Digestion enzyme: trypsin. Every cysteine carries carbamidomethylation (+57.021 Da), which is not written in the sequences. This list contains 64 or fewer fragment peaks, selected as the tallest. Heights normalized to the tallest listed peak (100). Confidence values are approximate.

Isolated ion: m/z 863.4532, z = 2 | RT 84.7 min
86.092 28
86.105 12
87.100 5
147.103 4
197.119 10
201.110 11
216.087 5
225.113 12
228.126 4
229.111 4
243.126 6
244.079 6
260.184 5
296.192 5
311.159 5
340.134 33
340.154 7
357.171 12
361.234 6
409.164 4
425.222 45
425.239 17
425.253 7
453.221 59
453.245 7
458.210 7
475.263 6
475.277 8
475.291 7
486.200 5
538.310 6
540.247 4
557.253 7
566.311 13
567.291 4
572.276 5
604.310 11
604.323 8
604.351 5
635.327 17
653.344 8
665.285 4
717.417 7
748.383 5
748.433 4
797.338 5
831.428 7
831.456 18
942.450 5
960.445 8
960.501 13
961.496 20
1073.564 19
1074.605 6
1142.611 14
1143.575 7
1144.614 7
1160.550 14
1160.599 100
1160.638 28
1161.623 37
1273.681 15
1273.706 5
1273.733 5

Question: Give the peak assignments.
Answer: 475.291 = y4, 604.323 = y5 +E, 717.417 = y6 +L, 831.456 = y7 +N, 960.501 = y8 +E, 1073.564 = y9 +L, 1160.599 = y10 +S, 1273.706 = y11 +I, 340.154 = b3 +(-17.03)-QLD, 566.311 = b5 +LI, 653.344 = b6 +S, 1142.611 = y10-H2O, 1143.575 = y10-NH3, 635.327 = b6-H2O, 748.433 = b7-H2O

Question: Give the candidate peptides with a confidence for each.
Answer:
- (-17.03)-QLDLISLENLENTLK (prob. 0.99)

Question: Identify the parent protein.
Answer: Restriction endonuclease (BB451_05190, A0AB73RWL7, Helicobacter pylori), residues 77 to 91.

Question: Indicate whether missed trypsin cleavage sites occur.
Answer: Missed sites: 0.